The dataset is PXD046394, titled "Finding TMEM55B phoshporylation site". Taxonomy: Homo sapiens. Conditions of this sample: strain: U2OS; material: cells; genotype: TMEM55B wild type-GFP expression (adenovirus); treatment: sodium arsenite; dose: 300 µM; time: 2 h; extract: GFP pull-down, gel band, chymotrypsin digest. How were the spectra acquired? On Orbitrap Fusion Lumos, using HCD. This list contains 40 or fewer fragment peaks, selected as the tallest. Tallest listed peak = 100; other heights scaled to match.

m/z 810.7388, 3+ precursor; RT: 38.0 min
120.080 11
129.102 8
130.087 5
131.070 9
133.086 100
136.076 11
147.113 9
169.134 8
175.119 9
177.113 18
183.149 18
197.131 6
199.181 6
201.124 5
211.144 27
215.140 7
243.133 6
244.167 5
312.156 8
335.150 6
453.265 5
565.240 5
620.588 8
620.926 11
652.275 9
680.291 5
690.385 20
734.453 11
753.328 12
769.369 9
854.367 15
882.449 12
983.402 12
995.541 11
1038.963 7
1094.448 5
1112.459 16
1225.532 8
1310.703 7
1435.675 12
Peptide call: LGMQGPGQLIPLIEETTSTEC[+57.0215]R
Match confidence: firm, 99%
Competing matches: none close
Mods: carbamidomethylation on C21
Monoisotopic mass: 2429.1930 Da
Precursor error: +0.6 ppm
Measured neutral mass: 2429.195 Da
Residues whose order the peaks leave open: L1-Q8, P11-L12, T19-E20
Explained peaks:
175.119: y1
335.150: y2
565.240: y4
652.275: y5
753.328: y6
769.369: b8
854.367: y7
882.449: b9
983.402: y8
995.541: b10
1094.448: y9-H2O
1112.459: y9
1225.532: y10
1435.675: y12